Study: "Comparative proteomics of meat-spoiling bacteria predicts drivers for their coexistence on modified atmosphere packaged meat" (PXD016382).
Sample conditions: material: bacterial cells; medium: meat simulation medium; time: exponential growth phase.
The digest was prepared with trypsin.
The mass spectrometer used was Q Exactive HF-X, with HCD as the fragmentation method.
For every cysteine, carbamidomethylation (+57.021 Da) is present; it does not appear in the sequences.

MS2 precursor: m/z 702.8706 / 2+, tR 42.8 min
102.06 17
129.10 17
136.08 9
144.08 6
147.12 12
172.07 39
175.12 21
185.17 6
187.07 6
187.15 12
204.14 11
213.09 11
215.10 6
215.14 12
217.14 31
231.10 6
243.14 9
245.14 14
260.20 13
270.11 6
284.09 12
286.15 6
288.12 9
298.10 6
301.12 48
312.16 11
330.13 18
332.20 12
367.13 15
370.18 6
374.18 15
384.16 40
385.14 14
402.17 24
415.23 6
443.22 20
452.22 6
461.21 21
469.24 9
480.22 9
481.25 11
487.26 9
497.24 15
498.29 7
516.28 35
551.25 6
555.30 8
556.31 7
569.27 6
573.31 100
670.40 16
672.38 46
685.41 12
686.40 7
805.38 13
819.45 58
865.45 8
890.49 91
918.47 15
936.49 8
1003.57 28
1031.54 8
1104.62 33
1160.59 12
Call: NGETIAFVGPSGAGK, probability 99%
Modifications: none
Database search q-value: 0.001
Measured neutral mass: 1403.727 Da
Order taken from the database: N1-G2, P10-S11, G12-A13
Assignments: 147.12 y1 | 204.14 y2 | 332.20 y4 | 516.28 y6 | 573.31 y7 | 672.38 y8 | 819.45 y9 | 890.49 y10 | 1003.57 y11 | 1104.62 y12 | 172.07 b2 | 301.12 b3 | 402.17 b4 | 129.10 y1-H2O | 555.30 y7-H2O | 284.09 b3-NH3 | 384.16 b4-H2O | 385.14 b4-NH3 | 497.24 b5-H2O | 569.27 b6-NH3 | 144.08 a2 | 187.07 int. GE | 187.15 int. TI-CO | 213.09 int. ET-H2O | 215.14 int. TI | 231.10 int. ET | 270.11 int. GET-H2O | 288.12 int. GET | 370.18 int. PSGAG | 415.23 int. ETIA | 102.06 imm(E)